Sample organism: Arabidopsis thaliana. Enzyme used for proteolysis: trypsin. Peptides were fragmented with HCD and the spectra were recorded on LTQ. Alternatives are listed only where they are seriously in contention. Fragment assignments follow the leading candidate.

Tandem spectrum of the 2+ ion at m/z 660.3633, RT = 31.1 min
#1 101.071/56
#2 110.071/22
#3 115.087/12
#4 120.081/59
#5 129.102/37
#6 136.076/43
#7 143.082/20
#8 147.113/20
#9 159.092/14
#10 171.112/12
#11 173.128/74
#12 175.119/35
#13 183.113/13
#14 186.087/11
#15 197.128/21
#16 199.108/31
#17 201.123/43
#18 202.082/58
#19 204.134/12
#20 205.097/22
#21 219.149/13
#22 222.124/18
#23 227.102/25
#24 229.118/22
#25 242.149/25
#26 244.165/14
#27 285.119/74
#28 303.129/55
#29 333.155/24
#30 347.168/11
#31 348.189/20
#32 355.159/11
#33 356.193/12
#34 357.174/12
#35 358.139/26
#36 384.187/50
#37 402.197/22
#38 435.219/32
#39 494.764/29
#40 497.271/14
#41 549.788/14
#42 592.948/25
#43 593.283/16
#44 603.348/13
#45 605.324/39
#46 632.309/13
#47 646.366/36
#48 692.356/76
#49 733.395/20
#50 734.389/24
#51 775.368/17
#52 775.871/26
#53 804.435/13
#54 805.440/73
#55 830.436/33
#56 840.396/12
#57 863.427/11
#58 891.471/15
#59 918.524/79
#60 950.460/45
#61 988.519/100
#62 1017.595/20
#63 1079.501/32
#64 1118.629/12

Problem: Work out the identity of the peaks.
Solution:
* 147.11 = y1+
* 204.13 = y2+
* 348.19 = y4+
* 435.22 = y5+
* 605.32 = y7+
* 692.36 = y8+
* 805.44 = y9+
* 918.52 = y10+
* 1017.60 = y11+
* 202.08 = b2+
* 303.13 = b3+
* 402.20 = b4+
* 129.10 = y1-H2O+
* 285.12 = b3-H2O+
* 384.19 = b4-H2O+
* 497.27 = b5-H2O+

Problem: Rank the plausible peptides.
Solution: SNTVLLSGLSGSGK
Chance of being right: 0.99
Competing matches: none